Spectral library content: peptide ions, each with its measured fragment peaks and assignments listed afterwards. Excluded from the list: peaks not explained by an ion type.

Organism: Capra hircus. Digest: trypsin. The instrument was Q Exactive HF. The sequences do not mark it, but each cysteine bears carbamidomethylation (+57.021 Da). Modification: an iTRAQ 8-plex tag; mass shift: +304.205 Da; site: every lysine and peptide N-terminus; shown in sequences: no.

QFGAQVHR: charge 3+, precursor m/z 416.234
[
101.071 = 0.72 (immonium Q)
110.071 = 0.70 (immonium H)
129.066 = 0.09 (int. GA)
156.592 = 0.11 (y2++)
158.093 = 0.10 (y1-NH3+)
175.119 = 0.78 (y1+)
200.104 = 0.08 (int. AQ)
205.097 = 0.10 (int. FG)
237.134 = 0.10 (int. VH)
257.125 = 0.09 (int. GAQ)
295.151 = 0.23 (y2-NH3+)
312.178 = 0.30 (y2+)
405.273 = 0.15 (a1+)
411.247 = 0.31 (y3+)
433.267 = 1.00 (b1+)
522.276 = 0.17 (y4-NH3+)
539.305 = 0.24 (y4+)
580.336 = 0.08 (b2+)
610.344 = 0.16 (y5+)
620.329 = 0.11 (b3-NH3+)
637.357 = 0.16 (b3+)
650.335 = 0.08 (y6-NH3+)
667.365 = 0.40 (y6+)
814.429 = 0.15 (y7+)
]
Probability correct: 0.99